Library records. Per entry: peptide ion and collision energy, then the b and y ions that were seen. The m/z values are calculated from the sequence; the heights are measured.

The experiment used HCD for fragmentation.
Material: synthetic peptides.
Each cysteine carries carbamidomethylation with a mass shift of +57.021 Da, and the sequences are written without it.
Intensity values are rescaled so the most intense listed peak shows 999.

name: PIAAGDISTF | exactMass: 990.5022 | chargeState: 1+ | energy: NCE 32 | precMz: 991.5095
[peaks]
166.086 20 "y1"
211.144 320 "b2"
267.134 40 "y2"
282.181 539 "b3"
353.218 230 "b4"
354.166 30 "y3"
410.240 80 "b5"
525.267 999 "b6"
638.351 140 "b7"
710.336 30 "y7"
725.383 60 "b8"
781.373 30 "y8"
826.430 40 "b9"
END

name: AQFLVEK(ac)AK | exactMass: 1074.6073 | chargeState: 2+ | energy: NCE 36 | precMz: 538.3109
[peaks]
147.113 60 "y1"
200.103 999 "b2"
218.150 110 "y2"
347.171 240 "b3"
388.255 430 "y3"
460.255 20 "b4"
517.298 450 "y4"
616.366 639 "y5"
729.451 430 "y6"
876.519 639 "y7"
END

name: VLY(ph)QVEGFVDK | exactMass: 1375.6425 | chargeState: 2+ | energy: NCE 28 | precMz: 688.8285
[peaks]
147.113 170 "y1"
213.160 350 "b2"
262.140 200 "y2"
361.208 110 "y3"
456.189 230 "b3"
508.277 50 "y4"
565.298 320 "y5"
584.248 250 "b4"
639.294 390 "y10 2+"
683.316 130 "b5"
694.341 360 "y6"
793.409 310 "y7"
812.359 60 "b6"
921.468 240 "y8"
1016.449 40 "b8"
1164.497 999 "y9"
END

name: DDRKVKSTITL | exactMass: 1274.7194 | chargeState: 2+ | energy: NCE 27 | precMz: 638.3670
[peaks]
132.102 50 "y1"
233.150 190 "y2"
346.234 30 "y3"
465.754 90 "b8 2+"
522.296 999 "b9 2+"
523.340 140 "y9 2+"
572.820 769 "b10 2+"
580.854 450 "y10 2+"
614.326 60 "b5"
662.408 30 "y6"
742.421 110 "b6"
829.453 30 "b7"
930.500 30 "b8"
1043.584 110 "b9"
END

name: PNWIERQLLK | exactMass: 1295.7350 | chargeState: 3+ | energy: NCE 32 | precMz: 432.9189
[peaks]
147.113 999 "y1"
212.103 719 "b2"
260.197 370 "y2"
329.224 90 "y5 2+"
373.281 70 "y3"
393.745 180 "y6 2+"
398.182 190 "b3"
398.709 40 "b6 2+"
450.287 320 "y7 2+"
462.738 500 "b7 2+"
511.266 70 "b4"
519.280 110 "b8 2+"
543.327 669 "y8 2+"
600.348 849 "y9 2+"
657.441 120 "y5"
786.483 480 "y6"
796.410 90 "b6"
899.567 639 "y7"
924.469 230 "b7"
1037.553 180 "b8"
END

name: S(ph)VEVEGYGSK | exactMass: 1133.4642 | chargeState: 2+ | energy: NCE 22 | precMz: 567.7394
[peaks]
147.113 40 "y1"
234.145 40 "y2"
267.074 120 "b2"
291.166 150 "y3"
396.117 220 "b3"
434.706 120 "y8 2+"
454.230 70 "y4"
495.185 70 "b4"
511.251 519 "y5"
640.294 839 "y6"
739.362 919 "y7"
868.405 999 "y8"
967.473 50 "y9"
END

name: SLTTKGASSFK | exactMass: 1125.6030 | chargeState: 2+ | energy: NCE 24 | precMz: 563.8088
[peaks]
147.113 240 "y1"
201.123 320 "b2"
294.181 70 "y2"
302.171 120 "b3"
362.703 40 "y7 2+"
381.213 40 "y3"
403.219 40 "b4"
413.227 80 "y8 2+"
463.751 999 "y9 2+"
468.245 60 "y4"
520.293 90 "y10 2+"
531.314 80 "b5"
539.282 60 "y5"
588.335 30 "b6"
596.304 549 "y6"
659.372 40 "b7"
724.399 210 "y7"
825.446 350 "y8"
833.436 80 "b9"
926.494 609 "y9"
980.505 130 "b10"
END

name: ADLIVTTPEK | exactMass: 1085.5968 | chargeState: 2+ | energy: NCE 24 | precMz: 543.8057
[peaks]
187.071 60 "b2"
300.155 490 "b3"
373.208 110 "y3"
394.232 20 "y7 2+"
413.239 220 "b4"
450.774 70 "y8 2+"
474.256 100 "y4"
512.308 60 "b5"
575.304 330 "y5"
613.356 30 "b6"
674.372 999 "y6"
787.456 400 "y7"
900.540 110 "y8"
1015.567 20 "y9"
END

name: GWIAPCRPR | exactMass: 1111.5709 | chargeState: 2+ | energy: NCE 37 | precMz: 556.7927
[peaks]
175.119 549 "y1"
244.108 999 "b2"
272.172 180 "y2"
343.182 180 "y5 2+"
357.192 180 "b3"
378.700 210 "y6 2+"
435.242 50 "y7 2+"
528.282 130 "y8 2+"
685.356 290 "y5"
756.393 200 "y6"
869.477 120 "y7"
END

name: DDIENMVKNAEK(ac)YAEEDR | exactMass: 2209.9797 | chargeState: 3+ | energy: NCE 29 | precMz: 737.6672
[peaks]
175.119 220 "y1"
231.061 230 "b2"
290.146 180 "y2"
344.145 240 "b3"
391.669 50 "y6 2+"
419.188 210 "y3"
473.188 70 "b4"
476.722 140 "y7 2+"
548.231 420 "y4"
565.761 20 "b10 2+"
587.231 20 "b5"
619.268 879 "y5"
697.831 340 "y11 2+"
715.335 50 "b12 2+"
718.271 140 "b6"
747.365 260 "y12 2+"
782.332 999 "y6"
812.885 160 "y13 2+"
817.340 90 "b7"
869.907 430 "y14 2+"
934.428 490 "y15 2+"
952.437 430 "y7"
990.970 80 "y16 2+"
1059.478 60 "b9"
1081.480 170 "y8"
1130.515 80 "b10"
1152.517 120 "y9"
1259.557 150 "b11"
1266.560 190 "y10"
1394.655 80 "y11"
1429.663 20 "b12"
END

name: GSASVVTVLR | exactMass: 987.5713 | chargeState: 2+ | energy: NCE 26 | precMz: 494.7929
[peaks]
145.061 60 "b2"
175.119 60 "y1"
216.098 30 "b3"
288.203 50 "y2"
303.130 110 "b4"
343.732 20 "y6 2+"
387.271 90 "y3"
402.198 90 "b5"
422.766 30 "y8 2+"
488.319 470 "y4"
501.267 30 "b6"
587.388 999 "y5"
602.314 10 "b7"
686.456 280 "y6"
773.488 300 "y7"
844.525 80 "y8"
END